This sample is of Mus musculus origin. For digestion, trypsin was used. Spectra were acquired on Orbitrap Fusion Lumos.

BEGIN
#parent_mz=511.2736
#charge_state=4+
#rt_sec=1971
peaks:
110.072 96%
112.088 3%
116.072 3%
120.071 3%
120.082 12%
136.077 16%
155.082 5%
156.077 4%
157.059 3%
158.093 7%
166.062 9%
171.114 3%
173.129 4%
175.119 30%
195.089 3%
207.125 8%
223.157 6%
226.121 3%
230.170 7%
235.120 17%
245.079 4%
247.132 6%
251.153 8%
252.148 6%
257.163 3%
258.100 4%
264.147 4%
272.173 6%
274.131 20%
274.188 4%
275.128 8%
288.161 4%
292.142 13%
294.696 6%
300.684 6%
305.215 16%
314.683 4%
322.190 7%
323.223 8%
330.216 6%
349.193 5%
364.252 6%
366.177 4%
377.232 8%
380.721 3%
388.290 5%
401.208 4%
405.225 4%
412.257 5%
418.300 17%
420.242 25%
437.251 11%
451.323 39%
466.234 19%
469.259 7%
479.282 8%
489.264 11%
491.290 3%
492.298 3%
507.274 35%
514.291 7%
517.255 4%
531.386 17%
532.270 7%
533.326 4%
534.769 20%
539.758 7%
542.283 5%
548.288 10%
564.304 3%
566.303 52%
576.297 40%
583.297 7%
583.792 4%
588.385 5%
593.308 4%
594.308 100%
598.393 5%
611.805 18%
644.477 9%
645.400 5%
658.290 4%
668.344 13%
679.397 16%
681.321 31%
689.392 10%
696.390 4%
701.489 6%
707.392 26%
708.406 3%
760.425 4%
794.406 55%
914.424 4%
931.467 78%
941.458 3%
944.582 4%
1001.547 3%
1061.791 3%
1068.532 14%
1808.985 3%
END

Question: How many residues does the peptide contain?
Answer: Residues: 15.

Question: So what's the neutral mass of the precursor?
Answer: 2041.065 Da, i.e. (m/z − 1.00728) × 4.

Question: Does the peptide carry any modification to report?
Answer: Yes, it bears a TMTpro tag on the N-terminus.

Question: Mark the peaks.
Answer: b3 594.308 | H immonium 110.072 | y7 931.467 | y6 794.406 | b3-H2O 576.297 | b2 507.274 | y5 681.321 | y1 175.119 | b4 707.392 | b1 420.242 | y8^2+ 534.769 | y7^2+ 466.234 | y10^2+ 611.805 | int PH 235.120 | a4 679.397 | Y immonium 136.077 | intact tag 305.215 | y8 1068.532 | y11^2+ 668.344 | int GPH 292.142 | y3 437.251 | b2-H2O 489.264 | y4-H2O 548.288 | int HH 275.128 | int HL 251.153 | int PH-CO 207.125 | a2 479.282 | y9^2+ 583.297 | y1-NH3 158.093 | int HH-CO 247.132 | int HL-CO 223.157 | int GP 155.082 | int HLD 366.177 | int LGPH 405.225 | int DE 245.079 | y2 274.188 | y2-NH3 257.163 | R-NH3 immonium 112.088 | int LG 171.114

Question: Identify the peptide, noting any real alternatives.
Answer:
1) [TMTpro]-DSSILGPHHLDEYVR - 99%
Another precursor seems to contribute: [TMTpro]-LLIGADGHK[TMTpro], charge 3, m/z 511.32; its peaks: y1 451.323 | b2 531.386 | y2 588.385 | y3 645.400 | b4 701.489 | y4 760.425 | b7 944.582